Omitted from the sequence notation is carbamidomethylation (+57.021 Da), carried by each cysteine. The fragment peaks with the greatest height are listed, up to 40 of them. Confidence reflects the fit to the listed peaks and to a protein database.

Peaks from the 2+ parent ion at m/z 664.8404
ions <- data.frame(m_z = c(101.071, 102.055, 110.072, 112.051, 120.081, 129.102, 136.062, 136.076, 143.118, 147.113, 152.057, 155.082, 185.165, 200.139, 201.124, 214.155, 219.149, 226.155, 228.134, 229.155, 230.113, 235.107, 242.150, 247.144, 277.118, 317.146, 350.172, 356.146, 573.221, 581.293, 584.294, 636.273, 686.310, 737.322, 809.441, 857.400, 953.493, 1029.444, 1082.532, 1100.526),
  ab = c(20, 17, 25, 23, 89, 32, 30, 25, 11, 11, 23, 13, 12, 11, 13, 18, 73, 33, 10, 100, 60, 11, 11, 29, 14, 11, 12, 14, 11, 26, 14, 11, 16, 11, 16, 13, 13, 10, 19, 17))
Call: VFEGSPKPEEPL [0.85]; else something unlisted [0.15]
Mods: none
Formula: C61H93N13O20
Precursor error: +0.2 ppm
From protein: Neutral cholesterol ester hydrolase 1 (Nceh1, Q8BLF1)
Peptide ends: one end was not made by the enzyme
Residues the ladder does not order: V1-F2, G4-S5, P6-K7, P8-E10, P11-L12
Fragment annotation:
mz,ion
229.155,y2
120.081,imm F
219.149,a2
247.144,b2
581.293,internal PKPEE
1082.532,y10
102.055,imm E
1100.526,b10
809.441,y7
584.294,y5
356.146,internal PEE
953.493,y9

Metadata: Sample source (organism): Mus musculus. Islets (~100 per mouse) lysed in RIPA, ethanol-precipitated, reduced/alkylated (TCEP/CAA), trypsin digested; nanoLC on 50 cm C18 column, 180 min gradient, Q Exactive Plus, top-10 data-dependent HCD, triplicate injections. The sample: strain: NOD; material: pancreatic islets. Protease: trypsin. Fragments with a clear isotope pattern were recalculated as singly charged ions.